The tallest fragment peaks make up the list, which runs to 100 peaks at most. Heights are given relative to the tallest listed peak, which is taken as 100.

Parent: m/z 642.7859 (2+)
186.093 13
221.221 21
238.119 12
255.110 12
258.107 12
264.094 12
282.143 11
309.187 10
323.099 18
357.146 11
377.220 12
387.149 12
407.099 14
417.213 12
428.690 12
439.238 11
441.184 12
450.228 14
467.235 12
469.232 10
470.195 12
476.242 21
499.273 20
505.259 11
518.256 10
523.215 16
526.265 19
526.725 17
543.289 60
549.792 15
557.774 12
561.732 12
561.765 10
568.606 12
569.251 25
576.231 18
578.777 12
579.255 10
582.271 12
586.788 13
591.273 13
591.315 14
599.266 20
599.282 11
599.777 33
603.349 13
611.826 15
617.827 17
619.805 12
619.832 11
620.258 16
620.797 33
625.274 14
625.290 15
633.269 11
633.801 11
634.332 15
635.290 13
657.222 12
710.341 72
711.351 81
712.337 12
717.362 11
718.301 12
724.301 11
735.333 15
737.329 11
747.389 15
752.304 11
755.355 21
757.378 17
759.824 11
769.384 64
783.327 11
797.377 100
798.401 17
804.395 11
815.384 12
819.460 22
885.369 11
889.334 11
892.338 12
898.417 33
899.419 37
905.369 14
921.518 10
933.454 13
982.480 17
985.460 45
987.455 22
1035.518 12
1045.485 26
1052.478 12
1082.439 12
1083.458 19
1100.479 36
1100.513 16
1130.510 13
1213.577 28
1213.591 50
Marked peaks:
ion	m/z
y4	526.265
y6	710.341
y7	797.377
y8	898.417
y9	985.460
y10	1100.479
y11 2+	599.266
b4	387.149
y10-NH3	1083.458
b5-H2O	470.195
y8 M+1	899.419
Putative peptide: SPDSTSPSYSTR (firm, 99%)
Molecular formula: C52H81N15O23
Theoretical neutral mass: 1283.5630 Da
Precursor mass error: -4.5 ppm
Matched intensity: 22%
Protein match: Trafficking protein particle complex subunit 12 (Trappc12, Q8K2L8)
Species: Mus musculus

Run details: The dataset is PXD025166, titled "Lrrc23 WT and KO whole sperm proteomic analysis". The biological material was derived from Mus musculus. The sample was digested using trypsin. The instrument used was timsTOF Pro.